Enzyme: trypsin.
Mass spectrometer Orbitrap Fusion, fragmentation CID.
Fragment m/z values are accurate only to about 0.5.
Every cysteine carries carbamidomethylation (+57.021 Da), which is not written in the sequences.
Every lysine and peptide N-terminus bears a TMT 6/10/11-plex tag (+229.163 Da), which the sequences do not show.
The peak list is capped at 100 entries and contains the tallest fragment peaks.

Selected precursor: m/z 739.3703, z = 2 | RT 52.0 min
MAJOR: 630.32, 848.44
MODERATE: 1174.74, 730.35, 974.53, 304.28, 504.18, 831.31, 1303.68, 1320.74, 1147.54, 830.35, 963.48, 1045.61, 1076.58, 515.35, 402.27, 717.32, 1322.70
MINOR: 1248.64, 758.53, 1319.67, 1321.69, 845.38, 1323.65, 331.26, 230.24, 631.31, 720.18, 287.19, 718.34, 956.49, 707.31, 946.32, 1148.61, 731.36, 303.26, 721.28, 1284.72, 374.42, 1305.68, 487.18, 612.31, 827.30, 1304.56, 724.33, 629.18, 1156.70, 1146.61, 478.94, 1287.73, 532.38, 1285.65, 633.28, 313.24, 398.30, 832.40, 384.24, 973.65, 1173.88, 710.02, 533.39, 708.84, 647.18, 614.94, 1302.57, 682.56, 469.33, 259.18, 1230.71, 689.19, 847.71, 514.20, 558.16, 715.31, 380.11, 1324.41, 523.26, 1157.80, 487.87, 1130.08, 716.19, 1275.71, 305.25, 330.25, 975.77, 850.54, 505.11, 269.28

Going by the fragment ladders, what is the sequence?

The precursor m/z of 739.3703 at charge 2+ translates to a neutral mass of 1476.726 Da.

y series, C-terminal residue first, counted from water plus a proton (19.018):
y2 304.28: +285.26 = possibly E + R, or V + W
y4 504.18: +199.90 = possibly A + E, or L/I + S, or T + V
y5 633.28: +129.10 = E
y7 848.44: +215.16 = possibly N + T, or Q + S
y8 963.48: +115.04 = D
y9 1076.58: +113.10 = L/I
y10 1147.54: +70.96 = A
Mass difference, last y ion to MH+: 330.19 = T with the terminal +229.16

b series, reading in from the N-terminus, initial value a proton (1.007):
b1 331.26: +330.25 = T with the terminal +229.16
b2 402.27: +71.01 = A
b3 515.35: +113.08 = L/I
b4 630.32: +114.97 = D
b5 758.53: +128.21 = Q
b6 845.38: +86.85 = S
b7 974.53: +129.15 = E
b8 1045.61: +71.08 = A
b9 1174.74: +129.13 = E
b10 1303.68: +128.94 = E
From the final b ion to the whole peptide (MH+ minus water): 156.04 = R

The peptide matched here is TALDQSEAEER; its mass is calculated as 1476.726 Da. Caveat: nothing in these steps tells L from I.

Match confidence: 99%
Interpreted peaks:
m/z 287.19: y2-NH3
m/z 303.26: a1
m/z 304.28: y2
m/z 331.26: b1
m/z 374.42: a2
m/z 402.27: b2
m/z 487.18: y4-NH3
m/z 504.18: y4
m/z 505.11: y4+i
m/z 515.35: b3
m/z 612.31: b4-H2O
m/z 630.32: b4
m/z 631.31: b4+i
m/z 633.28: y5
m/z 730.35: p-H2O^2
m/z 758.53: b5
m/z 830.35: y7-H2O
m/z 831.31: y7-NH3
m/z 832.40: y7-NH3+i
m/z 845.38: b6
m/z 848.44: y7
m/z 956.49: b7-H2O
m/z 963.48: y8
m/z 974.53: b7
m/z 1045.61: b8
m/z 1076.58: y9
m/z 1146.61: a9
m/z 1147.54: y10
m/z 1148.61: y10+i
m/z 1156.70: b9-H2O
m/z 1157.80: b9-H2O+i
m/z 1174.74: b9
m/z 1303.68: b10
m/z 1304.56: b10+i